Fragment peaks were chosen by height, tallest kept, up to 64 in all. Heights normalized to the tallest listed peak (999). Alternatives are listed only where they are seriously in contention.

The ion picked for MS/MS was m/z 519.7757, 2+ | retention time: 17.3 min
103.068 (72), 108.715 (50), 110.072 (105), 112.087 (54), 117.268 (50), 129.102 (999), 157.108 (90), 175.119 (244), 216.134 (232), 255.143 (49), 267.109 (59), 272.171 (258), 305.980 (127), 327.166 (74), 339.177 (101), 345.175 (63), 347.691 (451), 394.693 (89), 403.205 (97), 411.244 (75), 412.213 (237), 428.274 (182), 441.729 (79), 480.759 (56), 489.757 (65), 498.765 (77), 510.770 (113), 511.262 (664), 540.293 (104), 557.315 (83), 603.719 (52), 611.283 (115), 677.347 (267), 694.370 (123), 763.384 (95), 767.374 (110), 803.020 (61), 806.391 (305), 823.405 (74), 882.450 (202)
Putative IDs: {"SKEHERPR": 0.99}
Calculated monoisotopic mass: 1037.5366 Da
Precursor error: +0.2 ppm
Backbone bonds with an ion: 6 of 7
Organism: Homo sapiens
Precursor neutral mass: 1037.537 Da
Annotated peaks:
- y1, 175.119
- y2, 272.171
- y3, 428.274
- y4, 557.315
- y5, 694.370
- y5++, 347.691
- y6, 823.405
- y6++, 412.213
- b2, 216.134
- b3, 345.175
- b5, 611.283
- b6, 767.374
- y1-H2O, 157.108
- y2-NH3, 255.143
- y3-NH3, 411.244
- y4-NH3, 540.293
- y5-NH3, 677.347
- y5-NH3++, 339.177
- y6-NH3, 806.391
- y6-H2O++, 403.205
- b3-H2O, 327.166
- prec-H2O++, 510.770
- prec-NH3++, 511.262
- int. EH, 267.109
- imm H, 110.072
- imm R-NH3, 112.087

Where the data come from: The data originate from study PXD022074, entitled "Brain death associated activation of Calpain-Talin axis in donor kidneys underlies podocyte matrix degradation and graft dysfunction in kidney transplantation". Material from Homo sapiens was analysed. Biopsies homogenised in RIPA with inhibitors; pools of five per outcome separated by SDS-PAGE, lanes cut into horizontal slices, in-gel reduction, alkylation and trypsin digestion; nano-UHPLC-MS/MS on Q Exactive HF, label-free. Experimental condition: run type: fraction series; material: kidney cortex biopsy, pooled; fraction: gel slice 06. The proteins had been digested by trypsin. What were the spectra measured on? Q Exactive HF.